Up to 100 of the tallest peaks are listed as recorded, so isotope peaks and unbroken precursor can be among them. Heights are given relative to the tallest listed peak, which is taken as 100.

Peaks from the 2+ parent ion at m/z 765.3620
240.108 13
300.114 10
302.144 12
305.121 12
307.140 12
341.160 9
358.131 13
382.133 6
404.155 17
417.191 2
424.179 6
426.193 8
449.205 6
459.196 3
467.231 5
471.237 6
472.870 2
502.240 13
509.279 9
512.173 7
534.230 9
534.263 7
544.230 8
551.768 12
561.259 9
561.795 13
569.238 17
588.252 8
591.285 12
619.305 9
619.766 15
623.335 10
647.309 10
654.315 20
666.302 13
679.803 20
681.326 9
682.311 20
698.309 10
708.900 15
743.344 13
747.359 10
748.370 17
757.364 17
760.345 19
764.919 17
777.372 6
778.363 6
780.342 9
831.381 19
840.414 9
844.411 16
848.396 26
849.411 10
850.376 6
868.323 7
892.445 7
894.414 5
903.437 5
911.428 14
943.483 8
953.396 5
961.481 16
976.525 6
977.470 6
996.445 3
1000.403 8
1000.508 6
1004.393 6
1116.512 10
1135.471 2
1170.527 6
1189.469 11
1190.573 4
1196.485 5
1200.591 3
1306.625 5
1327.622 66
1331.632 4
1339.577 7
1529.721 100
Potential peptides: {"TTHDNLAWGLNC(+57.02)K": "99%"}
PTMs: carbamidomethylation on C12
Elemental formula: C65H100N20O21S
Precursor mass error: +0.1 ppm
Matched intensity: 28%
Bonds covered: 8 of 12
Protein match: Tektin-like protein 1 (Tektl1, Q9D4K7)
Location: 438-450
Protein's organism: Mus musculus
Neutral mass: 1528.709 Da
Order taken from the database: D4-N5, L10-N11, C12-K13
Fragment matches:
m/z 307.140: y2
m/z 404.155: y3-NH3
m/z 534.263: y4
m/z 569.238: b5
m/z 591.285: y5
m/z 654.315: a6
m/z 682.311: b6
m/z 760.345: y6-NH3
m/z 777.372: y6
m/z 831.381: y7-NH3
m/z 848.396: y7
m/z 961.481: y8
m/z 996.445: b9
m/z 1190.573: y10
m/z 1327.622: y11

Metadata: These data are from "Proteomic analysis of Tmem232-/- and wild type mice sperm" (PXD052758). The sample was obtained from Mus musculus. Sample conditions: material: sperm from caudal epididymis; time: 8 weeks old; multiplexed genotypes: Tmem232 knockout and wild type. Digestion was done with trypsin. Acquisition was done on timsTOF Pro. Processing: isotope clusters collapsed and converted to charge 1; other peaks left as measured.